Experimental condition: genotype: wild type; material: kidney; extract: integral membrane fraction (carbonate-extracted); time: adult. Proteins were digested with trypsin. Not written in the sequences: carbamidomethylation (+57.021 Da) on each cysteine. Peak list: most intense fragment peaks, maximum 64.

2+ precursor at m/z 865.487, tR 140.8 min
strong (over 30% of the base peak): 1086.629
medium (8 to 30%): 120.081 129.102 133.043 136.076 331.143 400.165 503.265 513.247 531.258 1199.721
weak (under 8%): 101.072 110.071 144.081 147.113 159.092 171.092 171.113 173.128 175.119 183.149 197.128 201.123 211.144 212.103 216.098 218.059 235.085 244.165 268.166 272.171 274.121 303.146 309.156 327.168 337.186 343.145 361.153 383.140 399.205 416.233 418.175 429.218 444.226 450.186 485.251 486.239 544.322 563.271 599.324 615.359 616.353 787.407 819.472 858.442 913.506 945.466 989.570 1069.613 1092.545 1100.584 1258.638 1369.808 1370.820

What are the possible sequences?
- SLCGLIPGLSSIFLPR (confidence 0.99)

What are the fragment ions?
imm(F) 120.081, imm(C(cam)) 133.043, int GL 171.113, a2 173.128, y1 175.119, int IP-CO 183.149, b2 201.123, int IP 211.144, int CG 218.059, int IPG 268.166, y2 272.171, int LC 274.121, int LCG 331.143, b3-H2O 343.145, b3 361.153, b4-H2O 400.165, b4 418.175, int LCGL 444.226, a5 503.265, b5-H2O 513.247, b5 531.258, y7 819.472, y9 989.570, y10 1086.629, y11 1199.721, y13 1369.808, y13 iso1 1370.820